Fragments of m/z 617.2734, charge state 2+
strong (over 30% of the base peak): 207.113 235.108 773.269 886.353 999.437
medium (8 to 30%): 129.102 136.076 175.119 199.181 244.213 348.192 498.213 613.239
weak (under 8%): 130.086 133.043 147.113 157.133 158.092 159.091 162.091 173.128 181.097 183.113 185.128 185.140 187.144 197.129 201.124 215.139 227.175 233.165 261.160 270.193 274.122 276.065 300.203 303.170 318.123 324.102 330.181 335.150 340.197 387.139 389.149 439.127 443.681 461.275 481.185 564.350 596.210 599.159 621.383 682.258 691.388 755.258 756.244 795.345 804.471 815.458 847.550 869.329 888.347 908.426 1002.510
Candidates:
  SFLIC(cam)DYC(cam)R (prob. 99%)
Precursor error: +0.3 ppm
Share of listed intensity explained: 86%
Organism: Entamoeba histolytica
Measured neutral mass: 1232.532 Da
Ions assigned: immonium C(cam) 133.043, immonium Y 136.076, y1-NH3 158.092, y1 175.119, int(LI-CO) 199.181, a2 207.113, int(LI) 227.175, int(FL-CO) 233.165, b2 235.108, int(FL) 261.160, int(IC(cam)) 274.122, int(C(cam)D) 276.065, y2-NH3 318.123, int(YC(cam)) 324.102, b3-H2O 330.181, y2 335.150, b3 348.192, y5²⁺ 387.139, int(IC(cam)D) 389.149, int(C(cam)DY) 439.127, y6²⁺ 443.681, b4 461.275, y3-NH3 481.185, y3 498.213, y4-NH3 596.210, int(C(cam)DYC(cam)) 599.159, y4 613.239, y5-H2O 755.258, y5-NH3 756.244, y5 773.269, y6-NH3 869.329, y6 886.353, y7 999.437

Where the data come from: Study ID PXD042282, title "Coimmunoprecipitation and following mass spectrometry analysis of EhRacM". Derived from Entamoeba histolytica HM-1:IMSS. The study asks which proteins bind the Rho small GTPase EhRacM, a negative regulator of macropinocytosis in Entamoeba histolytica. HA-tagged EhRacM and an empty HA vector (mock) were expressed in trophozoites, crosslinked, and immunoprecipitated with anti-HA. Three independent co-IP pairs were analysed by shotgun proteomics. Conditions of this sample: strain: HM-1:IMSS; material: trophozoites; genotype: empty vector (pEhEx-HA mock); treatment: DSP crosslinking; medium: BIS medium; extract: anti-HA co-immunoprecipitation eluate. Protease used: trypsin. Recorded on Orbitrap Fusion Lumos.